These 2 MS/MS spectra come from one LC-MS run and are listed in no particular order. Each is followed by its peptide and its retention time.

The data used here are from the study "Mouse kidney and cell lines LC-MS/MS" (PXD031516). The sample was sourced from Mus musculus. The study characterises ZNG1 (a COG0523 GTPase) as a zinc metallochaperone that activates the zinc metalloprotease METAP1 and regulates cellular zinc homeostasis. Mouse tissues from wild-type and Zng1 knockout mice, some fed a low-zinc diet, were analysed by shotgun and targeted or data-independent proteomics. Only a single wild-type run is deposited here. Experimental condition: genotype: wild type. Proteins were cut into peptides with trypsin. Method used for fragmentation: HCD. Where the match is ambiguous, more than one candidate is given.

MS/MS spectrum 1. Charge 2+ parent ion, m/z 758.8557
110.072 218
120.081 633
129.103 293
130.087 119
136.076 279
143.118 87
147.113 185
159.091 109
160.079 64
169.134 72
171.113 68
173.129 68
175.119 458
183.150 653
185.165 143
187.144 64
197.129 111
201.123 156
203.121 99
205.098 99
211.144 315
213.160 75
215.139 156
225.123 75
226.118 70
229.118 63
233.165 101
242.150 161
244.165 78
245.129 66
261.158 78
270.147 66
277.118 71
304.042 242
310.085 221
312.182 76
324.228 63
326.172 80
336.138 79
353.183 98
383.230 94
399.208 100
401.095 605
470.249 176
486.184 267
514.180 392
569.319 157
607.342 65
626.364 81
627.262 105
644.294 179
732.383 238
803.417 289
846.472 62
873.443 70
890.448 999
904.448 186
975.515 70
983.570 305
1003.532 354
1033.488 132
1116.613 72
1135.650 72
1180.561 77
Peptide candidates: {"C(+39.99)C(+57.02)PLLSAYVASHR": "very likely, 90%"}
Ions assigned: y8 at 890.45, int PL-28 at 183.15, b3 at 401.10, y1 at 175.12, b4 at 514.18, y9 at 1003.53, int PL at 211.14, y7 at 803.42, imm Y at 136.08, a4 at 486.18, b2 at 304.04, y6 at 732.38, imm H at 110.07, y4 at 470.25, y5 at 569.32, int LS at 201.12, b5 at 627.26, y3 at 399.21, int VA-28 at 143.12, y2 at 312.18, y10 at 1116.61, int LS-28 at 173.13, int VA at 171.11, y11(2+) at 607.34, int PLL at 324.23
Elution time: 109.7 minutes

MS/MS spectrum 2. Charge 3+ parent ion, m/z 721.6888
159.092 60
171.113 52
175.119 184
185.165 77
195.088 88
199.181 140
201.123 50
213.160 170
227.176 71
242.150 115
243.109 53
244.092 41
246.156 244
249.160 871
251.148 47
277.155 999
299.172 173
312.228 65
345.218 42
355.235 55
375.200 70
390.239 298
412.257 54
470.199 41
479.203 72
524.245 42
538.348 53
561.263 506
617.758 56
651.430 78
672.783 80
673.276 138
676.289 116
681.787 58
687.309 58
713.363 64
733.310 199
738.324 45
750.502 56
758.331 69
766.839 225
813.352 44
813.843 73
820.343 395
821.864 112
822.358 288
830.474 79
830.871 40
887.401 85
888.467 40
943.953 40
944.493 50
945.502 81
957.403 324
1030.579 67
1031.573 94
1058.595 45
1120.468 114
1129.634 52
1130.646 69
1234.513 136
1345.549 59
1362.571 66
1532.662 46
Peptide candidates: {"LYLLQGIQNYHSGN(+0.98)GEEAR": "near certain, 99%"}
Ions assigned: b2 at 277.16, a2 at 249.16, y5 at 561.26, y8 at 820.34, y9 at 957.40, b3 at 390.24, y15-17(2+) at 822.36, y2 at 246.16, y14(2+) at 766.84, y7 at 733.31, y1 at 175.12, int LQG at 299.17, int LL-28 at 199.18, y12-17(2+) at 673.28, y11 at 1234.51, y6 at 676.29, int LQ at 242.15, y10 at 1120.47, y15-18(2+) at 821.86, y12-18(2+) at 672.78, y9(2+) at 479.20, int LL at 227.18, y3 at 375.20, y14-17(2+) at 758.33, y12 at 1362.57, y12-17 at 1345.55, y12(2+) at 681.79, y11(2+) at 617.76, int LLQ at 355.24, int LLQG at 412.26, int QN at 243.11, int GI at 171.11, y14 at 1532.66, y13(2+) at 738.32, y9-18(2+) at 470.20, y17(2+) at 943.95, y15(2+) at 830.87
Elution time: 89.5 minutes